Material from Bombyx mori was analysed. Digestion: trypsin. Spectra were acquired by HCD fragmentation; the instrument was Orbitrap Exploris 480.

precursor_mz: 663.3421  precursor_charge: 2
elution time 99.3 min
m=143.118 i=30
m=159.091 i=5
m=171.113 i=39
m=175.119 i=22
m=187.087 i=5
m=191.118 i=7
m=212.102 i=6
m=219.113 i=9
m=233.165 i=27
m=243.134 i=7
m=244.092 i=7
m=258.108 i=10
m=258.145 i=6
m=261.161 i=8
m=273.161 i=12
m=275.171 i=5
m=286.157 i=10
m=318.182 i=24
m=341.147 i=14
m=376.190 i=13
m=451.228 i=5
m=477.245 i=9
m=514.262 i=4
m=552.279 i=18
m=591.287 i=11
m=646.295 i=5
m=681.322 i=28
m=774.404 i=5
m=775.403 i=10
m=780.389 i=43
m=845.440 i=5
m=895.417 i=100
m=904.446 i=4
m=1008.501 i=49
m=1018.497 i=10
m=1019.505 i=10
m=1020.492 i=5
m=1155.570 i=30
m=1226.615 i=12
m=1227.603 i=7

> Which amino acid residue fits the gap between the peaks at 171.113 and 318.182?
Difference 147.069, in line with phenylalanine (F) (residue mass 147.068).

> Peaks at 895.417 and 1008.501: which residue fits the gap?
The peaks are 113.084 apart, matching leucine or isoleucine (L/I) with residue mass 113.084.

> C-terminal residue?
Arginine, i.e. R.

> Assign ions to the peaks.
y1 = 175.119, y3 = 451.228, y4 = 552.279, y5 = 681.322, y6 = 780.389, y7 = 895.417, y8 = 1008.501, y9 = 1155.570, y10 = 1226.615, b2 = 171.113, b3 = 318.182, b7 = 774.404, a2 = 143.118, AF-CO internal = 191.118, AF internal = 219.113, FL-CO internal = 233.165, FL internal = 261.161, FLD internal = 376.190

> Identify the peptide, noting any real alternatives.
VAFLDVETFER (confidence 0.99)
Further peaks fit a co-eluting peptide: VWLDPNEINEIANTNSR, charge 3, m/z 662.33; its peaks: b2 = 286.157, y4 = 477.245, y5 = 591.287, y7 = 775.403, y8 = 904.446, y9 = 1018.497